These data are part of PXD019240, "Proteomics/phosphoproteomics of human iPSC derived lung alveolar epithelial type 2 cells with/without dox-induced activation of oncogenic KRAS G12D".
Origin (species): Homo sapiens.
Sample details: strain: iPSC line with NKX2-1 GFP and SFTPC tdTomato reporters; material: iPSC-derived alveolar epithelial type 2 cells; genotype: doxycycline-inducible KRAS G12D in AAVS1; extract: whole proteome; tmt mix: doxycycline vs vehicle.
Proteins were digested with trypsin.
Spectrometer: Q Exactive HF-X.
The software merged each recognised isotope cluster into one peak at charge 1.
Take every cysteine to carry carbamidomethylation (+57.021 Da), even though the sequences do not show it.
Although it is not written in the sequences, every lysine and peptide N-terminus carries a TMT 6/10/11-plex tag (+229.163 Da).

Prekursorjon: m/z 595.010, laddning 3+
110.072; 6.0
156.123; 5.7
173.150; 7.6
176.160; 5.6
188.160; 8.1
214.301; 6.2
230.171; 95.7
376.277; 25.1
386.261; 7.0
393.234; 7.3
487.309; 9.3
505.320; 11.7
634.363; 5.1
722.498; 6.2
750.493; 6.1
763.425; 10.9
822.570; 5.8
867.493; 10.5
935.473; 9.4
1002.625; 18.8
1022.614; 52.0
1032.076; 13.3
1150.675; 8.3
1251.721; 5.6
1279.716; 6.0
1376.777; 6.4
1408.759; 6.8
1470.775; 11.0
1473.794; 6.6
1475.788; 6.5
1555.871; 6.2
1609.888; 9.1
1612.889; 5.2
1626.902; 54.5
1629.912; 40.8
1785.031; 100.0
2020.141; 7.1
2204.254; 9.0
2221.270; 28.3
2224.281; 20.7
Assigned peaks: {"y1 +K": 376.277, "y2 +E": 505.320, "y3 +E": 634.363, "b1 +Y": 393.234, "b2 +K": 750.493, "y2-H2O": 487.309, "a2": 722.498, "tag ion": 230.171}
Assignment: YKVGDQEEK (probable)
Molecular formula: C71[13C]12H134N15[15N]3O24
Calculated mass: 1782.0132 Da
Share of listed intensity explained: 25%
Backbone bonds with an ion: 5 of 8
From protein: Protein arginine N-methyltransferase 6 (PRMT6, Q96LA8)
Observed mass: 1782.008 Da